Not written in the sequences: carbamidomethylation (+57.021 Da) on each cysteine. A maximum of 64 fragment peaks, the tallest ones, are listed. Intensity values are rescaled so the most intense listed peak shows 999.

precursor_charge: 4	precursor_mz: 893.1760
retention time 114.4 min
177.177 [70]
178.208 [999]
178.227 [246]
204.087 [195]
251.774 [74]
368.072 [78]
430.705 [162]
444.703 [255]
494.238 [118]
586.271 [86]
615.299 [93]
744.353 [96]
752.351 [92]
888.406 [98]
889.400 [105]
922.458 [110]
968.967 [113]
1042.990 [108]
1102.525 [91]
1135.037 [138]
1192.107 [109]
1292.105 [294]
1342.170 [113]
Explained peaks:
* 1292.105 = y24^2
* 444.703 = b8^2
* 1135.037 = y20^2
* 494.238 = b9^2
* 968.967 = y17^2
* 888.406 = b8
* 586.271 = b12-NH3^2
Interpretation: DTGRFSSHVGGSLGQFYQEVLWGSPAASDDSRR (0.60)

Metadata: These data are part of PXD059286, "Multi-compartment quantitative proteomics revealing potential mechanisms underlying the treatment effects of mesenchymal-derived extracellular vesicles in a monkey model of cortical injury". This sample is of Macaca mulatta origin. High Select depletion of abundant plasma proteins, detergent-cocktail extraction, precipitation and on-pellet trypsin digestion (SEPOD); nano-LC on 65 cm CSH C18 column, 180 min gradient, Orbitrap Fusion Lumos DDA, 240k MS1, HCD MS2 in Orbitrap. Recorded for this sample: material: depleted plasma; health: cortical injury of primary motor cortex; time: 14 days after injury (before second infusion). Digestion was done with trypsin. Mass spectrometer: Orbitrap Fusion Lumos. Fragmentation method: HCD.